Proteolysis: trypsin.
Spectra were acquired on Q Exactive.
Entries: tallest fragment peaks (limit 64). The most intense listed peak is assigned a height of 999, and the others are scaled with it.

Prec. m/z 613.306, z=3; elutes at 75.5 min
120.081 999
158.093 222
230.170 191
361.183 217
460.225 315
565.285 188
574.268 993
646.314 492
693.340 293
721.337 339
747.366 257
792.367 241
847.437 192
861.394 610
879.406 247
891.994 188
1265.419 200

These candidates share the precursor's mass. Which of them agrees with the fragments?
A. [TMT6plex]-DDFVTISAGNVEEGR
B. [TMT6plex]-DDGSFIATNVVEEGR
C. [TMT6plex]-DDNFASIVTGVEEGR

Best fit: C
Compare the matched b and y ions: 3 for A, 3 for B and 8 for C.

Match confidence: 0.99
Marked peaks: 120.081 imm. F; 158.093 y1-NH3; 230.170 tag ion; 361.183 y3; 460.225 b2; 574.268 b3; 646.314 y6; 693.340 a4; 721.337 b4; 747.366 y7; 792.367 b5; 861.394 b6-H2O; 879.406 b6